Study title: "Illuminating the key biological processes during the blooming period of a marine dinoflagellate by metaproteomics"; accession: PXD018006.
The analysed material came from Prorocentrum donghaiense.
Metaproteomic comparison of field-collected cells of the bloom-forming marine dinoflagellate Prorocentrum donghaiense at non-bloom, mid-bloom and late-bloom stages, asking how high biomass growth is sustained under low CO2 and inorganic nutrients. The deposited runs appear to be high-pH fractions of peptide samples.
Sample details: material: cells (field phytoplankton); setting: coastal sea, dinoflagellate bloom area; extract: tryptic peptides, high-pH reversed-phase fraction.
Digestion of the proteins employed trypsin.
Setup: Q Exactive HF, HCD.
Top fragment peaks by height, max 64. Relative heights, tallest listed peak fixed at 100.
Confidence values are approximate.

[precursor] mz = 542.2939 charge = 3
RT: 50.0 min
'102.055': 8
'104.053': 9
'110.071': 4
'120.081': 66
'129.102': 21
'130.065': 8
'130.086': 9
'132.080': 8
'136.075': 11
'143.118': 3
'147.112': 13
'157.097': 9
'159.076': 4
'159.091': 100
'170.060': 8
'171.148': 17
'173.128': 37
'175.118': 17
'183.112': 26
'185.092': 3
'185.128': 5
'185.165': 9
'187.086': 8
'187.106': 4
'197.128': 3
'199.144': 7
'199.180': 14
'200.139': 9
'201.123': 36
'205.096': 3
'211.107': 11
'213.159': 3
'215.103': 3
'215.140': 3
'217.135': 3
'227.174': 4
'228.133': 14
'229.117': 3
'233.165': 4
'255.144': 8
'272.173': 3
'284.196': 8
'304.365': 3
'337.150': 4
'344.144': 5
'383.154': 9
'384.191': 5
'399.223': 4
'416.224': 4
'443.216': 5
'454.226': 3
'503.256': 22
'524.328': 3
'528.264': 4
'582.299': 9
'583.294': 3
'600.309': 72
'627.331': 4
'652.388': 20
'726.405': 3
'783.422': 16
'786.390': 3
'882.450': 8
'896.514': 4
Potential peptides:
  VVEDVLALWPSGSPR, probability 99%
Formula: C74H117N19O22 | Matched intensity: 40% | Bonds covered: 9 of 14 | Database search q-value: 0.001 | Precursor neutral mass: 1623.860 Da
Fragment ions: 102.06 -> imm E, 159.09 -> imm W, 171.15 -> a2, 175.12 -> y1, 199.14 -> b2, 255.14 -> y2-NH3, 272.17 -> y2, 284.20 -> int(VLA), 344.14 -> int(VED), 399.22 -> int(DVLA), 416.22 -> y4, 443.22 -> b4, 503.26 -> y5, 582.30 -> y6-H2O, 600.31 -> y6, 726.41 -> b7, 786.39 -> y7, 882.45 -> y8-NH3